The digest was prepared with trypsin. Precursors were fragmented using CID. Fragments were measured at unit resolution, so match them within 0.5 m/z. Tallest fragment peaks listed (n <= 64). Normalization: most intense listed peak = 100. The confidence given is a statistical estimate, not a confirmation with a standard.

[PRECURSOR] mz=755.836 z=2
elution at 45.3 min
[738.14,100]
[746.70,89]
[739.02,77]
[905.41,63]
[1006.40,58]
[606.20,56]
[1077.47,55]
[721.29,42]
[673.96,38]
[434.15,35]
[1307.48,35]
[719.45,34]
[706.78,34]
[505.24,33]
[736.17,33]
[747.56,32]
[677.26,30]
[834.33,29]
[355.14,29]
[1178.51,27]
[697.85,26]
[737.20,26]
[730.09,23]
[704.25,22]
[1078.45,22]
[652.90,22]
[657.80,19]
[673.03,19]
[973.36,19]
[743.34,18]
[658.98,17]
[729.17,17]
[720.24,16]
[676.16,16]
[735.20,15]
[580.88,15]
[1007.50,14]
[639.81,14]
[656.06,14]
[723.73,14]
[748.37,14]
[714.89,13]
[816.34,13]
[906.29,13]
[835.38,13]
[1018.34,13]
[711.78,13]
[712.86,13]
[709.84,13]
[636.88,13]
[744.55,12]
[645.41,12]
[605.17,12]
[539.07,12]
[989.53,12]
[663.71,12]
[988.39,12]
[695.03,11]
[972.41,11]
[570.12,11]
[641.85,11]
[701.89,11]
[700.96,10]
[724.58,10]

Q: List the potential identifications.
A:
  IFGDQDSAATATEGQ [99%]

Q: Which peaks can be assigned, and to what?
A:
- y4+, 434.15
- y5+, 505.24
- y6+, 606.20
- b6+, 676.16
- y7+, 677.26
- precursor-H2O++, 746.70
- y8+, 748.37
- b8-H2O+, 816.34
- b8+, 834.33
- y9+, 835.38
- b9+, 905.41
- b9+ 13C, 906.29
- b10-H2O+, 988.39
- b10+, 1006.40
- b10+ 13C, 1007.50
- b11+, 1077.47
- y11+, 1078.45
- b12+, 1178.51
- b13+, 1307.48